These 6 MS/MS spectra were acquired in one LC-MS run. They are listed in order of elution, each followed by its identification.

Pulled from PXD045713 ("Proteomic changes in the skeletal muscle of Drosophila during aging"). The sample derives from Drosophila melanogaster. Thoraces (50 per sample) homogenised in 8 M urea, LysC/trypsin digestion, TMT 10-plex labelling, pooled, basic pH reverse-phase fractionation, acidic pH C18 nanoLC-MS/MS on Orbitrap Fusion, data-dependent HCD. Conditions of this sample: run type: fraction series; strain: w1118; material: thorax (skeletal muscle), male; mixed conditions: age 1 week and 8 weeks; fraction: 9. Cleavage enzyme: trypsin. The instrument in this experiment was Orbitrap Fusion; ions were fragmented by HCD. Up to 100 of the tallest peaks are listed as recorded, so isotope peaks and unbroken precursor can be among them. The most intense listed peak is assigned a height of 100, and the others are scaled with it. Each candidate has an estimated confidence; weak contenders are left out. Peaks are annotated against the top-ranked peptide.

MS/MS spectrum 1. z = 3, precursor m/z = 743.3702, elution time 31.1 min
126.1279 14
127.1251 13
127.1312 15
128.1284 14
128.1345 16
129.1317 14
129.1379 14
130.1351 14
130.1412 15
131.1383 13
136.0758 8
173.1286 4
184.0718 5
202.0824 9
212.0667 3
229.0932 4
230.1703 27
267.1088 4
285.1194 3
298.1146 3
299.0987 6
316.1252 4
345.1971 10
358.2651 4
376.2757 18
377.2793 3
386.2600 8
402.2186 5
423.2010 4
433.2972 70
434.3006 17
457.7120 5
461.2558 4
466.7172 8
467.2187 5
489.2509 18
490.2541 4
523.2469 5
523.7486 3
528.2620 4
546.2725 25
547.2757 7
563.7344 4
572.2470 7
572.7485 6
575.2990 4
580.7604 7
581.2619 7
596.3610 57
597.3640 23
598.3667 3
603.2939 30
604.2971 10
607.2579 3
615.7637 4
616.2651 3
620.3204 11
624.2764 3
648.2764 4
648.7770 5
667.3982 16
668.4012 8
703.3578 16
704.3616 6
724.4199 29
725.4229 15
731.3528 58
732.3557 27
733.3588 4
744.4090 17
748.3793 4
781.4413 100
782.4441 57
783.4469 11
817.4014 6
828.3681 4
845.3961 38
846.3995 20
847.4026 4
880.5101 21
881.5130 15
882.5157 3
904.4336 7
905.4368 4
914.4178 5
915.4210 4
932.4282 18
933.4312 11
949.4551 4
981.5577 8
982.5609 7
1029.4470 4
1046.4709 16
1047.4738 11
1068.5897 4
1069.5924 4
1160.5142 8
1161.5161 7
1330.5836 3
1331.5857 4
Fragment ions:
m/z 781.44: y6
m/z 433.30: y2
m/z 731.35: b6
m/z 596.36: y3
m/z 782.44: y6 13C
m/z 845.40: b7
m/z 603.29: b5
m/z 724.42: y5
m/z 230.17: cleaved tag
m/z 732.36: b6 13C
m/z 546.27: b4
m/z 597.36: y3 13C
m/z 880.51: y7
m/z 846.40: b7 13C
m/z 489.25: b3
m/z 376.28: y1
m/z 932.43: b8
m/z 434.30: y2 13C
m/z 667.40: y4
m/z 1046.47: b9
m/z 128.13: reporter
m/z 703.36: a6
m/z 127.13: reporter
m/z 725.42: y5 13C
m/z 130.14: reporter
m/z 881.51: y7 13C
m/z 128.13: reporter
m/z 129.14: reporter
m/z 130.14: reporter
m/z 126.13: reporter
m/z 129.13: reporter
m/z 131.14: reporter
m/z 127.13: reporter
m/z 1047.47: b9 13C
m/z 933.43: b8 13C
m/z 783.45: y6 13C2
m/z 345.20: b1
m/z 604.30: b5 13C
m/z 202.08: internal NS
m/z 981.56: y8
m/z 136.08: Y immonium
m/z 668.40: y4 13C
m/z 1160.51: b10
m/z 547.28: b4 13C
m/z 982.56: y8 13C
m/z 1161.52: b10 13C
m/z 904.43: a8
m/z 704.36: a6 13C
m/z 817.40: a7
m/z 914.42: b8-H2O
m/z 402.22: b2
m/z 184.07: internal NS-H2O
m/z 733.36: b6 13C2
m/z 828.37: b7-NH3
m/z 461.26: a3
m/z 847.40: b7 13C2
m/z 490.25: b3 13C
m/z 1029.45: b9-NH3
m/z 1068.59: y9
m/z 905.44: a8 13C
m/z 316.13: internal NSN
m/z 358.27: y1-H2O
m/z 229.09: internal NN
m/z 1331.59: b12-H2O 13C
m/z 915.42: b8-H2O 13C
m/z 575.30: a5
m/z 528.26: b4-H2O
m/z 1069.59: y9 13C
m/z 598.37: y3 13C2
m/z 1330.58: b12-H2O
m/z 377.28: y1 13C
m/z 882.52: y7 13C2
m/z 298.11: internal NSN-H2O
First choice: (tmt)-DGSGGQNSNNSTVGGAYGK(tmt) - confident, 99%

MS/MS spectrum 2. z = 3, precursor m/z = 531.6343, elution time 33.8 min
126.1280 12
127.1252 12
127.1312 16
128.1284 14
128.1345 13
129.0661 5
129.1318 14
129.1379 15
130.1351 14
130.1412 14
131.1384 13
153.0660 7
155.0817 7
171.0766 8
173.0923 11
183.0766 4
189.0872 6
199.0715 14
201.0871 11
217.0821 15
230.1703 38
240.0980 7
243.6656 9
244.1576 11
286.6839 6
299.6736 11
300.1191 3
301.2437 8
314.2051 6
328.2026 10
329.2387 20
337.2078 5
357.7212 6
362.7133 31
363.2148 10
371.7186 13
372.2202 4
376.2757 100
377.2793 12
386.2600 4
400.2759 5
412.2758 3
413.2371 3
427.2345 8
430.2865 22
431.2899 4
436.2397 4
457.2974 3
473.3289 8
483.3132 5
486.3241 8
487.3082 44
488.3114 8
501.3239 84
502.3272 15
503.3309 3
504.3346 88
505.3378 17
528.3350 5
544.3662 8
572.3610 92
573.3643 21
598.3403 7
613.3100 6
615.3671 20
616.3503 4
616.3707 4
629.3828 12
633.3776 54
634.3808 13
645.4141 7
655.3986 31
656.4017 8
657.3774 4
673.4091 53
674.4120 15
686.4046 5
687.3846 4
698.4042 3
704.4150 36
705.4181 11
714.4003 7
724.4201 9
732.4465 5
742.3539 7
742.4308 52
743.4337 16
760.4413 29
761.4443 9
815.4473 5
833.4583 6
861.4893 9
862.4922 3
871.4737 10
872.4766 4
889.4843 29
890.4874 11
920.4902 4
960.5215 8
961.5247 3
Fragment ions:
m/z 376.28: y1
m/z 572.36: b4
m/z 504.33: y2
m/z 501.32: b3
m/z 633.38: y3
m/z 673.41: b5
m/z 742.43: b6-H2O
m/z 487.31: y2-NH3
m/z 230.17: cleaved tag
m/z 704.42: y4
m/z 655.40: b5-H2O
m/z 760.44: b6
m/z 889.48: b7
m/z 430.29: b2
m/z 573.36: b4 13C
m/z 615.37: y3-H2O
m/z 329.24: b1
m/z 505.34: y2 13C
m/z 127.13: reporter
m/z 743.43: b6-H2O 13C
m/z 129.14: reporter
m/z 502.33: b3 13C
m/z 674.41: b5 13C
m/z 217.08: internal SE
m/z 199.07: internal SE-H2O
m/z 130.14: reporter
m/z 129.13: reporter
m/z 128.13: reporter
m/z 130.14: reporter
m/z 634.38: y3 13C
m/z 128.13: reporter
m/z 131.14: reporter
m/z 377.28: y1 13C
m/z 127.13: reporter
m/z 126.13: reporter
m/z 173.09: internal TA
m/z 201.09: internal EA
m/z 244.16: y2-NH3++
m/z 890.49: b7 13C
m/z 705.42: y4 13C
m/z 871.47: b7-H2O
m/z 761.44: b6 13C
m/z 861.49: a7
m/z 656.40: b5-H2O 13C
m/z 171.08: internal TS-H2O
m/z 960.52: b8
m/z 301.24: a1
m/z 544.37: a4
m/z 486.32: y2-H2O
m/z 488.31: y2-NH3 13C
m/z 473.33: a3
m/z 645.41: a5
m/z 155.08: internal TA-H2O
m/z 189.09: internal TS
m/z 833.46: y5
m/z 483.31: b3-H2O
m/z 732.45: a6
m/z 815.45: y5-H2O
m/z 686.40: y4-H2O
m/z 872.48: b7-H2O 13C
m/z 616.35: y3-NH3
m/z 616.37: y3-H2O 13C
m/z 687.38: y4-NH3
m/z 431.29: b2 13C
m/z 183.08: internal EA-H2O
m/z 920.49: y6
m/z 862.49: a7 13C
m/z 961.52: b8 13C
m/z 412.28: b2-H2O
m/z 503.33: b3 13C2
First choice: (tmt)-VTAATSEAEQK(tmt) - confident, 99%
Probable second peptide in the scan: (tmt)-GLQEGHEYQFR, 3+, precursor 531.61. Ions: b2 400.28, b3 528.34, y4 613.31, b4 657.38, b5 714.40, y5 742.35

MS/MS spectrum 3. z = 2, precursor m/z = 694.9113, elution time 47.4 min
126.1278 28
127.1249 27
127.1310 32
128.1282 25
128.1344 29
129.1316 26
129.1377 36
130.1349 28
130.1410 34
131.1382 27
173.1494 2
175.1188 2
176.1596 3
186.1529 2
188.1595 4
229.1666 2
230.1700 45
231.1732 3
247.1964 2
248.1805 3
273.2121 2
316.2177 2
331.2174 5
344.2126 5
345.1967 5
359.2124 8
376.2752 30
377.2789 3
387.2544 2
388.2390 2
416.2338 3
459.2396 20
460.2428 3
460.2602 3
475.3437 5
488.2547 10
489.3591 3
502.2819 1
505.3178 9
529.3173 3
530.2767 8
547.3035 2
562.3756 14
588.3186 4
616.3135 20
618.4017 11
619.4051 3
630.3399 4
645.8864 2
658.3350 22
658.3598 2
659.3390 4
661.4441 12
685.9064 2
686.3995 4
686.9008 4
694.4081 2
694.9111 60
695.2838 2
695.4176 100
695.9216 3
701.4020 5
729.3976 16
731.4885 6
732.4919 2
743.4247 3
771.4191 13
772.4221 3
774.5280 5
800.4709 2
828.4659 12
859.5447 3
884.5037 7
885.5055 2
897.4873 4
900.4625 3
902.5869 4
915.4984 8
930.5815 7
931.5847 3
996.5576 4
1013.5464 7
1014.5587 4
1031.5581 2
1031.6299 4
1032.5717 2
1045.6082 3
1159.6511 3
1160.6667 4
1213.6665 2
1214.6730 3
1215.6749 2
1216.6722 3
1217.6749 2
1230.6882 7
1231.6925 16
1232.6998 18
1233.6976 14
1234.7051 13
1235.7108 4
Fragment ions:
m/z 695.42: parent++ 13C
m/z 694.91: parent++
m/z 230.17: cleaved tag
m/z 129.14: reporter
m/z 130.14: reporter
m/z 127.13: reporter
m/z 376.28: y1
m/z 128.13: reporter
m/z 130.13: reporter
m/z 126.13: reporter
m/z 131.14: reporter
m/z 127.12: reporter
m/z 129.13: reporter
m/z 128.13: reporter
m/z 658.34: b4
m/z 459.24: b2
m/z 771.42: b5
m/z 618.40: y3
m/z 505.32: y2
m/z 530.28: b3
m/z 1013.55: b7
m/z 884.50: b6
m/z 930.58: y6
m/z 731.49: y4
m/z 344.21: b1
m/z 686.40: parent-NH3++
m/z 630.34: a4
m/z 686.90: parent-NH3++ 13C
m/z 659.34: b4 13C
m/z 1014.56: b7 13C
m/z 859.54: y5
m/z 743.42: a5
m/z 1045.61: y7
m/z 231.17: cleaved tag 13C
m/z 377.28: y1 13C
m/z 695.92: parent++ 13C2
m/z 772.42: b5 13C
m/z 931.58: y6 13C
m/z 460.24: b2 13C
m/z 619.41: y3 13C
m/z 885.51: b6 13C
m/z 316.22: a1
m/z 685.91: parent-H2O++
m/z 732.49: y4 13C
m/z 502.28: a3
First choice: (tmt)-NDAQILEK(tmt) - confident, 99%

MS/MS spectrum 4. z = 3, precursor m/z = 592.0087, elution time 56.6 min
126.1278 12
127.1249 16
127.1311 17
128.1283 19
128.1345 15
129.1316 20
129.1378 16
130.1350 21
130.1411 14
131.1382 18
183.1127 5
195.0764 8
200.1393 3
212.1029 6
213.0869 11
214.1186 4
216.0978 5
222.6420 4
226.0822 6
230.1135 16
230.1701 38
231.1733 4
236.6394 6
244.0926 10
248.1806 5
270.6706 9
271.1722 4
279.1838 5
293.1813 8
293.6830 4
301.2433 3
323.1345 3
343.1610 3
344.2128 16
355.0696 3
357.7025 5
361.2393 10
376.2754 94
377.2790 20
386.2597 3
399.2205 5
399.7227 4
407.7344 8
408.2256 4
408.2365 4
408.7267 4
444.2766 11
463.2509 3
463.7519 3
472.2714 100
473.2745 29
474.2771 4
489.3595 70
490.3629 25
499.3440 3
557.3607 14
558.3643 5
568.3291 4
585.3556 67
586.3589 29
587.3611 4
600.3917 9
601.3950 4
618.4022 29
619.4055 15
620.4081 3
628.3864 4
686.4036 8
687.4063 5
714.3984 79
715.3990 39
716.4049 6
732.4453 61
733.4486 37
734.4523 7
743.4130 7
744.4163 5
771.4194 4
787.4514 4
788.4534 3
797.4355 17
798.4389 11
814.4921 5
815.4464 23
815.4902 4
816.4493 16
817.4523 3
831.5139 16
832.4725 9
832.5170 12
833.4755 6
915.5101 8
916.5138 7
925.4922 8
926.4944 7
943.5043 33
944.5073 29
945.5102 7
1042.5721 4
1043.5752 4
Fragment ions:
m/z 472.27: b2
m/z 376.28: y1
m/z 714.40: b4
m/z 489.36: y2
m/z 585.36: b3
m/z 732.45: y4
m/z 715.40: b4 13C
m/z 230.17: cleaved tag
m/z 733.45: y4 13C
m/z 943.50: b6
m/z 944.51: b6 13C
m/z 586.36: b3 13C
m/z 618.40: y3
m/z 473.27: b2 13C
m/z 490.36: y2 13C
m/z 815.45: b5
m/z 130.14: reporter
m/z 129.13: reporter
m/z 377.28: y1 13C
m/z 128.13: reporter
m/z 131.14: reporter
m/z 797.44: b5-H2O
m/z 127.13: reporter
m/z 230.11: internal TQ
m/z 816.45: b5 13C
m/z 127.12: reporter
m/z 129.14: reporter
m/z 831.51: y5
m/z 344.21: b1
m/z 128.13: reporter
m/z 619.41: y3 13C
m/z 130.14: reporter
m/z 557.36: a3
m/z 832.52: y5 13C
m/z 126.13: reporter
m/z 798.44: b5-H2O 13C
m/z 444.28: a2
m/z 244.09: internal NE
m/z 600.39: y3-H2O
m/z 686.40: a4
m/z 915.51: a6
m/z 925.49: b6-H2O
m/z 734.45: y4 13C2
m/z 945.51: b6 13C2
m/z 926.49: b6-H2O 13C
m/z 916.51: a6 13C
m/z 212.10: internal TQ-H2O
m/z 716.40: b4 13C2
m/z 226.08: internal NE-H2O
m/z 216.10: internal NE-CO
m/z 814.49: y5-NH3
m/z 687.41: a4 13C
m/z 558.36: a3 13C
m/z 214.12: internal VN
m/z 787.45: a5
m/z 587.36: b3 13C2
m/z 601.40: y3-H2O 13C
m/z 1043.58: b7 13C
m/z 231.17: cleaved tag 13C
m/z 815.49: y5-NH3 13C
m/z 474.28: b2 13C2
m/z 1042.57: b7
m/z 568.33: b3-NH3
m/z 788.45: a5 13C
m/z 817.45: b5 13C2
m/z 343.16: internal VNE
m/z 620.41: y3 13C2
First choice: (tmt)-NQIETQVNELK(tmt) - confident, 99%

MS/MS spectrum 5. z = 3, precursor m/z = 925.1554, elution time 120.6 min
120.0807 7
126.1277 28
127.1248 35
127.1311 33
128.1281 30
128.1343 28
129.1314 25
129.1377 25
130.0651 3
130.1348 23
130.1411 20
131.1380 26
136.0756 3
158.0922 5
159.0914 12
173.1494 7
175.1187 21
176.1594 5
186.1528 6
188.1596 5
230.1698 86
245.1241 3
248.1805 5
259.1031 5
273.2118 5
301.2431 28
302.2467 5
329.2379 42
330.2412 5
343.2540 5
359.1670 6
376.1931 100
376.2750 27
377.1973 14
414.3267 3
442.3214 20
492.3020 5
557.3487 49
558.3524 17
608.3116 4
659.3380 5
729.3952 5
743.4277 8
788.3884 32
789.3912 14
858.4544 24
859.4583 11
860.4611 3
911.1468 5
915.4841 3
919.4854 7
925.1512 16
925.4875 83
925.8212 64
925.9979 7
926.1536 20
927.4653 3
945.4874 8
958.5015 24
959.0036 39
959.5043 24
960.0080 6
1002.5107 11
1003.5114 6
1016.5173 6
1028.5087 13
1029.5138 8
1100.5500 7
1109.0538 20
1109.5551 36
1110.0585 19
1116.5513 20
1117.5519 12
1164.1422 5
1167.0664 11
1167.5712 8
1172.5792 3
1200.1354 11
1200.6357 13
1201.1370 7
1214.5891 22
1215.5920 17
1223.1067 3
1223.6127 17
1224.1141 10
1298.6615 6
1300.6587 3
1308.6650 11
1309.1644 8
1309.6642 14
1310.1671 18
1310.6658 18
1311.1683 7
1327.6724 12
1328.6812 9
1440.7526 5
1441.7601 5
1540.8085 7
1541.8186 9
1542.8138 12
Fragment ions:
m/z 376.19: y4
m/z 230.17: cleaved tag
m/z 557.35: b3
m/z 329.24: b1
m/z 959.00: y18++ 13C
m/z 1109.56: y20++ 13C
m/z 127.12: reporter
m/z 127.13: reporter
m/z 788.39: y8
m/z 128.13: reporter
m/z 128.13: reporter
m/z 126.13: reporter
m/z 301.24: a1
m/z 131.14: reporter
m/z 129.13: reporter
m/z 129.14: reporter
m/z 858.45: b5
m/z 958.50: y18++
m/z 959.50: y18++ 13C2
m/z 130.13: reporter
m/z 1214.59: y11-NH3
m/z 175.12: y1
m/z 1116.55: b8
m/z 442.32: b2
m/z 130.14: reporter
m/z 1109.05: y20++
m/z 1110.06: y20++ 13C2
m/z 1215.59: y11-NH3 13C
m/z 558.35: b3 13C
m/z 925.15: parent+++
m/z 377.20: y4 13C
m/z 789.39: y8 13C
m/z 1028.51: y10-NH3
m/z 1327.67: y12-NH3
m/z 159.09: W immonium
m/z 1117.55: b8 13C
m/z 1542.81: y14-H2O 13C2
m/z 1002.51: b7
m/z 859.46: b5 13C
m/z 1328.68: y12-NH3 13C
m/z 1541.82: y14-H2O 13C
m/z 1029.51: y10-NH3 13C
m/z 743.43: b4
m/z 945.49: b6
m/z 1540.81: y14-H2O
m/z 919.49: parent-NH3+++
m/z 1100.55: y20-NH3++
m/z 960.01: y18++ 13C3
m/z 359.17: y4-NH3
m/z 1003.51: b7 13C
m/z 1298.66: b10-H2O
m/z 1441.76: y13-NH3 13C
m/z 330.24: b1 13C
m/z 158.09: y1-NH3
m/z 1440.75: y13-NH3
m/z 729.40: y13++
m/z 259.10: internal SGN
m/z 302.25: a1 13C
m/z 245.12: y2-NH3
m/z 1223.11: y22++
m/z 860.46: b5 13C2
m/z 414.33: a2
First choice: (tmt)-VIDWDSGNVTLIWTRPLSDGGSR - confident, 99%

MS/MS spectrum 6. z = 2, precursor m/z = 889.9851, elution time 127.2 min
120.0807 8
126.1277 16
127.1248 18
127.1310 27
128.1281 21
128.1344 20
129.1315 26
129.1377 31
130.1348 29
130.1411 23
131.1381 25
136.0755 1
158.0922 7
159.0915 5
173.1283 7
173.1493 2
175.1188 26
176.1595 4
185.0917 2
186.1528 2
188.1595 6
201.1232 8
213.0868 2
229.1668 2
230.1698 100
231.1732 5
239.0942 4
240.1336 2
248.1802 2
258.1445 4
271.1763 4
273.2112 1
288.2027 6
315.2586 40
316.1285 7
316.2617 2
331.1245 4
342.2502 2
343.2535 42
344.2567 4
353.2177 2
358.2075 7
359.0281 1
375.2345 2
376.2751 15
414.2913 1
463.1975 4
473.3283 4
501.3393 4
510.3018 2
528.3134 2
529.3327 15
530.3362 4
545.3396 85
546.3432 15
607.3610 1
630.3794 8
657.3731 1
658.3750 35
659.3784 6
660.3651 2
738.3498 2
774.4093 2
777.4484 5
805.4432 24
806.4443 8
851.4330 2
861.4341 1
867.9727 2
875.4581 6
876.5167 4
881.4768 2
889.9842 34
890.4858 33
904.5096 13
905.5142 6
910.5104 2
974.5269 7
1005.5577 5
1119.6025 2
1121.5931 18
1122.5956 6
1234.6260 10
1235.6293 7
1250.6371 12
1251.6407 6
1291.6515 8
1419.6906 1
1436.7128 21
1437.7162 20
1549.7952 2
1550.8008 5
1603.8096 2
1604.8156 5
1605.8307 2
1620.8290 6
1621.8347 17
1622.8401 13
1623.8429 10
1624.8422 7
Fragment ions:
m/z 230.17: cleaved tag
m/z 545.34: y5
m/z 343.25: b1
m/z 315.26: a1
m/z 658.38: b3
m/z 889.98: parent++
m/z 890.49: parent++ 13C
m/z 129.14: reporter
m/z 130.13: reporter
m/z 127.13: reporter
m/z 175.12: y1
m/z 129.13: reporter
m/z 131.14: reporter
m/z 805.44: b4
m/z 130.14: reporter
m/z 1436.71: y12
m/z 128.13: reporter
m/z 1437.72: y12 13C
m/z 128.13: reporter
m/z 127.12: reporter
m/z 1121.59: y10
m/z 126.13: reporter
m/z 546.34: y5 13C
m/z 529.33: b2
m/z 904.51: b5
m/z 1250.64: y11
m/z 1234.63: b8
m/z 806.44: b4 13C
m/z 1291.65: b9
m/z 201.12: internal VT
m/z 120.08: F immonium
m/z 630.38: a3
m/z 358.21: y3-NH3
m/z 316.13: internal WE
m/z 974.53: y9
m/z 158.09: y1-NH3
m/z 1235.63: b8 13C
m/z 173.13: internal VT-CO
m/z 1251.64: y11 13C
m/z 1122.60: y10 13C
m/z 875.46: y8
m/z 905.51: b5 13C
m/z 288.20: y2
m/z 659.38: b3 13C
m/z 777.45: a4
m/z 159.09: W immonium
m/z 231.17: cleaved tag 13C
m/z 1005.56: b6
m/z 271.18: y2-NH3
m/z 331.12: internal TND
m/z 876.52: a5
m/z 501.34: a2
m/z 258.14: internal GLS
m/z 344.26: b1 13C
m/z 530.34: b2 13C
m/z 463.20: internal WEF
m/z 774.41: y7
m/z 375.23: y3
m/z 660.37: y6
m/z 1119.60: b7
m/z 881.48: parent-NH3++
m/z 528.31: y5-NH3
m/z 316.26: a1 13C
m/z 240.13: internal GLS-H2O
m/z 1419.69: y12-NH3
First choice: (tmt)-IWEFVTNDGLSLR - confident, 99%